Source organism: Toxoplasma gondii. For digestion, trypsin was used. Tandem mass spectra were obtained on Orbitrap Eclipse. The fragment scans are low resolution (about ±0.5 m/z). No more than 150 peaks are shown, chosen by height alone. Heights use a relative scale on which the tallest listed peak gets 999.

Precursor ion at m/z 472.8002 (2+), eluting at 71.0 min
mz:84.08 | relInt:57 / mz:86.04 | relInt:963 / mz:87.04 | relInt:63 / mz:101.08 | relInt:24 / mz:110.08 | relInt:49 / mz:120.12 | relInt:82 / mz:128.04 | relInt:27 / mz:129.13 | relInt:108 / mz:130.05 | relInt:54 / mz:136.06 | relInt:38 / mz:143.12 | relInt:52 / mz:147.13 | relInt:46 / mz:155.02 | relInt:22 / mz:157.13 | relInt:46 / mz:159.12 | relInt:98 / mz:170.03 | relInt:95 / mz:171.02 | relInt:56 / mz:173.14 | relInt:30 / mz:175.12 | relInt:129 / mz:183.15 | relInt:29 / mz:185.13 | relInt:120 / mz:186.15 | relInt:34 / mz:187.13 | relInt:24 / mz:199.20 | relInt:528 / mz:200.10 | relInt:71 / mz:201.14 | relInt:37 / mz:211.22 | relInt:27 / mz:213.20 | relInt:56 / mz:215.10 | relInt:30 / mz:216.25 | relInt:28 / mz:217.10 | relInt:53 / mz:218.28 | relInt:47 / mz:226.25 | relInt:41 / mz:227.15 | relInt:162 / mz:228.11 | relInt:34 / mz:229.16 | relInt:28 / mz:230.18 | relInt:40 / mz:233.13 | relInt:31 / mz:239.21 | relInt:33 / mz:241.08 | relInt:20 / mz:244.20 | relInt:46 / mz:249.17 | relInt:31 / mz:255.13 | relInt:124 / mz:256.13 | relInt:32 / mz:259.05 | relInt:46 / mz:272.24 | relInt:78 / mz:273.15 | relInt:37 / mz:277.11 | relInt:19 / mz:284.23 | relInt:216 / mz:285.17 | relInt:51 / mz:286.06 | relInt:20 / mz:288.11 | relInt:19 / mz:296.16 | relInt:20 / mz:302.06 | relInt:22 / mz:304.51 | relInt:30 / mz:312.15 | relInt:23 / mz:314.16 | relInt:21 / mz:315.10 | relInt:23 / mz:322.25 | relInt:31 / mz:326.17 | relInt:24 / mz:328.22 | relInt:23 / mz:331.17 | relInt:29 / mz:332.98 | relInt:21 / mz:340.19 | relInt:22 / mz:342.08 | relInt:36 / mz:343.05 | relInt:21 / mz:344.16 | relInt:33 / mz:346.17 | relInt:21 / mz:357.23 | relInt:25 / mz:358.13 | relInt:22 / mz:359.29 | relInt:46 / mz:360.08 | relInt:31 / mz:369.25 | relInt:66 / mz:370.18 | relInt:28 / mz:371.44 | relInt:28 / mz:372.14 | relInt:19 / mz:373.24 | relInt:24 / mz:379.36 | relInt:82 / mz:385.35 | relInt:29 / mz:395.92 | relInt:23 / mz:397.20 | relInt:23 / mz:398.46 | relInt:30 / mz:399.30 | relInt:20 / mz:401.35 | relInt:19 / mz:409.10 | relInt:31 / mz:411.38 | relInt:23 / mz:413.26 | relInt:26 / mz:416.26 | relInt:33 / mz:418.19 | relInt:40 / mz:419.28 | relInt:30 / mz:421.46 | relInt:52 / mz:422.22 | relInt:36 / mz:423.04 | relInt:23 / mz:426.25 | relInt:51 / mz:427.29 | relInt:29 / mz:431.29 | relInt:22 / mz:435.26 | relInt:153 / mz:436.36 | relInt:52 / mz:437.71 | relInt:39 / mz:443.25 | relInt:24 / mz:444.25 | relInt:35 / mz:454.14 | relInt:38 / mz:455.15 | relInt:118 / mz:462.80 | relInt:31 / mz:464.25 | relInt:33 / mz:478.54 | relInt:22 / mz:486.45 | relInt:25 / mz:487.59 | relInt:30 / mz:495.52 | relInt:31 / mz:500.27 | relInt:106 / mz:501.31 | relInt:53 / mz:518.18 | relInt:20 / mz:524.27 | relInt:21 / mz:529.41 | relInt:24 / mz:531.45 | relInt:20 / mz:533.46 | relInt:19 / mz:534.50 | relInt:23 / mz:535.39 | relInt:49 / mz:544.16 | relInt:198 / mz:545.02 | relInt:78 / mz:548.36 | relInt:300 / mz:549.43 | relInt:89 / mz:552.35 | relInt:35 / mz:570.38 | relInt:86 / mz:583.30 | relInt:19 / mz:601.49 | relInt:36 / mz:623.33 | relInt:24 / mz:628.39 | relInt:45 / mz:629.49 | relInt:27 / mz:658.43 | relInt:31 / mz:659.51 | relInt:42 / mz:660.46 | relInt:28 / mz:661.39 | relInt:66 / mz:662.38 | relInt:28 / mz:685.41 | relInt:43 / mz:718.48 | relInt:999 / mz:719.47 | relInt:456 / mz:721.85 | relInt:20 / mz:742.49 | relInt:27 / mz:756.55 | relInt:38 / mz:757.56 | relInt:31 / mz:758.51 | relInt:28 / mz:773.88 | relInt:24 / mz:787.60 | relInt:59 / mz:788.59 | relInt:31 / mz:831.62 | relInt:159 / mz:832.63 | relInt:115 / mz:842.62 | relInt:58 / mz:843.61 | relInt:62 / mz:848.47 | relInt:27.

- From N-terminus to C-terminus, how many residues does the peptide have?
  Residues: 8.

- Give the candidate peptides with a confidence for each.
  LLGLLYPR
Confidence: 99%

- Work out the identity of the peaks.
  [(175.12, "y1"), (199.20, "a2"), (227.15, "b2"), (255.13, "y2-NH3"), (272.24, "y2"), (284.23, "b3"), (379.36, "b4-H2O"), (435.26, "y3"), (436.36, "y3 13C"), (548.36, "y4"), (549.43, "y4 13C"), (718.48, "y6"), (719.47, "y6 13C"), (831.62, "y7")]